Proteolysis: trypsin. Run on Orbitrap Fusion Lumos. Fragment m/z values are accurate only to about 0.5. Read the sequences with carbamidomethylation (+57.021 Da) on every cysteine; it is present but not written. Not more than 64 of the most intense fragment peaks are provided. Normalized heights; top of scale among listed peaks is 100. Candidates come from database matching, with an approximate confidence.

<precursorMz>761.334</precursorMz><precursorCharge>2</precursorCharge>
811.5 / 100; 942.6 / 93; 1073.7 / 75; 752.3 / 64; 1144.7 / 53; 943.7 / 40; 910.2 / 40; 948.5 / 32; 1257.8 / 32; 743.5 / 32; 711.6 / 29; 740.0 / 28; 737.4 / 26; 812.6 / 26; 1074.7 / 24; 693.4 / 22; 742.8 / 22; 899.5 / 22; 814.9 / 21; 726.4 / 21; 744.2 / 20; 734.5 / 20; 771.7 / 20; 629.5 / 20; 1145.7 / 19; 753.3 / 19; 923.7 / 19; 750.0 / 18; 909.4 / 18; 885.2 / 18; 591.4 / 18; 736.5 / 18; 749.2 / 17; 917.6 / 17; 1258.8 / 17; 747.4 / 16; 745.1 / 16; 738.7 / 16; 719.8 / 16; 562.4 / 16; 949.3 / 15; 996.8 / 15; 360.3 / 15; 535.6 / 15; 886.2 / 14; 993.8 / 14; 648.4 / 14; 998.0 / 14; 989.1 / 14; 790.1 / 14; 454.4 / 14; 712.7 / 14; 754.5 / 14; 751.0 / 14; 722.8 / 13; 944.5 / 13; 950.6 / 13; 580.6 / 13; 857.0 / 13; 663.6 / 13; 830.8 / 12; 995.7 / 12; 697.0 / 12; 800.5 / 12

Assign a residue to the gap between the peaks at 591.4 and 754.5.
A difference of 163.1 is observed; it matches tyrosine (Y), residue mass 163.1.

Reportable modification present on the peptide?
No, there is none to report.

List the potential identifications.
  YTLAMMGYAEEDK | 0.99

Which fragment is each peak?
580.6 b5; 591.4 y5; 629.5 y11²⁺; 693.4 b6-H2O; 711.6 b6; 712.7 b6+i; 736.5 y6-H2O; 752.3 prec-H2O²⁺; 754.5 y6; 811.5 y7; 812.6 y7+i; 942.6 y8; 943.7 y8+i; 1073.7 y9; 1074.7 y9+i; 1144.7 y10; 1145.7 y10+i; 1257.8 y11; 1258.8 y11+i